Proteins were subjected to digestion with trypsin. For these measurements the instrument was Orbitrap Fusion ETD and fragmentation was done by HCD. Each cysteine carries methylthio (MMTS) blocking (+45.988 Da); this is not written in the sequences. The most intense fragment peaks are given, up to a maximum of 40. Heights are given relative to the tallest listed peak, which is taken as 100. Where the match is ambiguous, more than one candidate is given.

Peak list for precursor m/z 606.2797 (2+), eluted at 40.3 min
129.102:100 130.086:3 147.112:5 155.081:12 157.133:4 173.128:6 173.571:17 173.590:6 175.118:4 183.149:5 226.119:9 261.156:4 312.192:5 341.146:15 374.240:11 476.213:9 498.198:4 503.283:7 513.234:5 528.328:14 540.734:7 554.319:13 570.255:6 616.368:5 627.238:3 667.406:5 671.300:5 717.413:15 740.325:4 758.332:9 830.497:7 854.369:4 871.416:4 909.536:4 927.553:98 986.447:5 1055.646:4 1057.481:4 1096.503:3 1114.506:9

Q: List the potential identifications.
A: PGADLSTGHDEL [high, 99%]

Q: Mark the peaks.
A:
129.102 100 none
130.086 3 none
147.112 5 none
155.081 12 b2
157.133 4 none
173.128 6 none
173.571 17 none
173.590 6 none
175.118 4 none
183.149 5 none
226.119 9 b3
261.156 4 none
312.192 5 none
341.146 15 b4
374.240 11 none
476.213 9 b10²⁺
498.198 4 none
503.283 7 none
513.234 5 y4
528.328 14 none
540.734 7 b11²⁺
554.319 13 none
570.255 6 y5
616.368 5 none
627.238 3 none
667.406 5 none
671.300 5 y6
717.413 15 none
740.325 4 y7-H2O
758.332 9 y7
830.497 7 none
854.369 4 none
871.416 4 y8
909.536 4 none
927.553 98 none
986.447 5 y9
1055.646 4 none
1057.481 4 y10
1096.503 3 none
1114.506 9 y11

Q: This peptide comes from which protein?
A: Stromal cell-derived factor 2-like protein 1 (Sdf2l1, Q9ESP1), residues 210 to 221.

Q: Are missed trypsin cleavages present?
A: No, none.